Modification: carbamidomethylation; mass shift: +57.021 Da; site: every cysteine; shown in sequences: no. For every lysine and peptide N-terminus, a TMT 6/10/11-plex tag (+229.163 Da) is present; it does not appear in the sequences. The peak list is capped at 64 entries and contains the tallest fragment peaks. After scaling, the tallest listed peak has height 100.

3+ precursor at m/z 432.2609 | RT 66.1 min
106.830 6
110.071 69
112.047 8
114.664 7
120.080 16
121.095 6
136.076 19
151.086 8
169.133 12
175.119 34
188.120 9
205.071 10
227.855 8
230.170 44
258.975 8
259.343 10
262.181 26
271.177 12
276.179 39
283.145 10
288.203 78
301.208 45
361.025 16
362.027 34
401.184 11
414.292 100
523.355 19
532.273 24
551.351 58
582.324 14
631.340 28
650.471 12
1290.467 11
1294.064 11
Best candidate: ALHLVEDLR [99%]
Chemical formula: C55[13C]4H100N15[15N]O16 | Monoisotopic mass: 1293.7608 Da | Mass error: +0.1 ppm | Bond coverage: 7 of 8 | Organism: Felis catus | Measured neutral mass: 1293.761 Da | Stretches of unproven order: E6-D7
Assigned peaks:
106.830 6 n/a
110.071 69 imm. H
112.047 8 n/a
114.664 7 n/a
120.080 16 n/a
121.095 6 n/a
136.076 19 n/a
151.086 8 n/a
169.133 12 n/a
175.119 34 y1
188.120 9 n/a
205.071 10 n/a
227.855 8 n/a
230.170 44 tag ion
258.975 8 n/a
259.343 10 n/a
262.181 26 n/a
271.177 12 y2-NH3
276.179 39 b3 2+
283.145 10 n/a
288.203 78 y2
301.208 45 b1
361.025 16 n/a
362.027 34 n/a
401.184 11 n/a
414.292 100 b2
523.355 19 a3
532.273 24 y4
551.351 58 b3
582.324 14 n/a
631.340 28 y5
650.471 12 n/a
1290.467 11 n/a
1294.064 11 n/a

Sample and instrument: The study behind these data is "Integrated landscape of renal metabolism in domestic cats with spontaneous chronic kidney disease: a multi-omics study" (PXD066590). Sample origin: Felis catus. Sample conditions: material: kidney medulla. Protease used: trypsin. The data come from Orbitrap Fusion Lumos.